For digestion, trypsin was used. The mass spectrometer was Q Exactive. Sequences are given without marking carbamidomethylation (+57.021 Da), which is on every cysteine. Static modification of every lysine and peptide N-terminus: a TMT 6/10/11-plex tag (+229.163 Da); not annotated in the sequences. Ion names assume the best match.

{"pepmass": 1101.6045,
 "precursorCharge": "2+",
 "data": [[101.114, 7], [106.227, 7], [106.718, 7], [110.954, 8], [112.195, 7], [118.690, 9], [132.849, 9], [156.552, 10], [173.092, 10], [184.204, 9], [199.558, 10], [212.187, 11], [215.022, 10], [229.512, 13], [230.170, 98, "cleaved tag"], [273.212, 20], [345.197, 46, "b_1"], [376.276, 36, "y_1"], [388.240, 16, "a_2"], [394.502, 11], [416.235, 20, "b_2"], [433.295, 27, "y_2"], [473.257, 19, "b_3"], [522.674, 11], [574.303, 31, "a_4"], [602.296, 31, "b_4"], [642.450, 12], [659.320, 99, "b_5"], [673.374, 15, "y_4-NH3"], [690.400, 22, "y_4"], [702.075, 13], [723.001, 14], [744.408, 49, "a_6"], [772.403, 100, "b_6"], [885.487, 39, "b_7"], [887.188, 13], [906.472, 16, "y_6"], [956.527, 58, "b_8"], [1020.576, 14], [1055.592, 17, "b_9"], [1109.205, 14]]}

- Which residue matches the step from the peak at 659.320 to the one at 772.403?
  A gap of 113.083 fits leucine or isoleucine (L/I), residue mass 113.084.

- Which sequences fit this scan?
  DAGEGLLAVQITDQEGK
Match probability: 0.99

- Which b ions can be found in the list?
  b1, b2, b3, b4, b5, b6, b7, b8 and b9.

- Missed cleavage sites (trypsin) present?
  Zero.